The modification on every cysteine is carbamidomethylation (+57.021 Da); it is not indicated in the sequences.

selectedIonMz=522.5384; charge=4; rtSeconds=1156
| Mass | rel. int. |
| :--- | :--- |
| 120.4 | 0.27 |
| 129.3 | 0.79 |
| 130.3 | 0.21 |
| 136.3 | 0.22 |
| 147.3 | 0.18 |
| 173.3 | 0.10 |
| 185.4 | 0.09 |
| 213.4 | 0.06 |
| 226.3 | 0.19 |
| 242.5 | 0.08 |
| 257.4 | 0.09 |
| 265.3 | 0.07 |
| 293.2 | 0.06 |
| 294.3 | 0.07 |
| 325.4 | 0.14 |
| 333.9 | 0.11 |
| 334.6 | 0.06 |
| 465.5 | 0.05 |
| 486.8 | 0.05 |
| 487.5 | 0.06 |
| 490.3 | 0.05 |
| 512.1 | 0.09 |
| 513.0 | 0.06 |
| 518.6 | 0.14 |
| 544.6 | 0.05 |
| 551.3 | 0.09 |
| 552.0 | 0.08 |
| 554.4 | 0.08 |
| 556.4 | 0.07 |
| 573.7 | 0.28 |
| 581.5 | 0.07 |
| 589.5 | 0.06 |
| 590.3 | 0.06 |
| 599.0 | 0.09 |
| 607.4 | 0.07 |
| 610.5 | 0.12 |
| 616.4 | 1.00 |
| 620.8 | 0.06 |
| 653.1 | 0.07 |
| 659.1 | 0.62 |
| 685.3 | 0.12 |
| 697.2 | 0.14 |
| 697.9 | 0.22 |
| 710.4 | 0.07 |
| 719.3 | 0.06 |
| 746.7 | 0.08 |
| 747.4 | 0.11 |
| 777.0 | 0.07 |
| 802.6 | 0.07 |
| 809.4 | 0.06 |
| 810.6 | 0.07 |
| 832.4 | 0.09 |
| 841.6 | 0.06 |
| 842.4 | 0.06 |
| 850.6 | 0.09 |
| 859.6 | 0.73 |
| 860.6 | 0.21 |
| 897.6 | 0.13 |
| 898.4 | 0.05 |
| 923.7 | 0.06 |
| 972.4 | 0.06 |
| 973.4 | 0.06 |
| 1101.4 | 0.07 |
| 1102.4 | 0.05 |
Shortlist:
* LKKPQVYEEYVRPYFK | 99%
Monoisotopic mass: 2086.1251 Da; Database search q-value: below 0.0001; Taxon: Drosophila melanogaster; Neutral mass: 2086.124 Da; Order taken from the database: P4-Q5, Y7-E8, P13-Y14
Fragment assignments: y1-H2O (129.3); imm(Y) (136.3); y1 (147.3); y2 (294.3); y7^2 (486.8); b12^3 (512.1); y8^2 (551.3); y4 (554.4); y13^3 (573.7); b14^3 (599.0); y15^3 (659.1); y10^2 (697.2); y5 (710.4); y11^2 (746.7); y6 (809.4); y13-H2O^2 (850.6); y13^2 (859.6); b14^2 (897.6); y14^2 (923.7); y7 (972.4); y8 (1101.4); y8 iso1 (1102.4)

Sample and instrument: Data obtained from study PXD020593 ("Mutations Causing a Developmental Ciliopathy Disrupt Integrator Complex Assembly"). The study covers Drosophila melanogaster and Homo sapiens. The study identifies INTS13 germline variants in families with an oral-facial-digital ciliopathy and tests how they affect Integrator complex assembly. These runs are affinity pull-downs from nuclear extracts of S2 cells expressing tagged wild-type INTS13, the two patient-derived INTS13 variants, or INTS15, compared with control pull-downs, to identify co-purifying Integrator subunits. Conditions of this sample: strain: S2. Proteins were cut into peptides with trypsin. The instrument was Orbitrap Fusion. Fragments were measured at unit resolution, so match them within 0.5 m/z.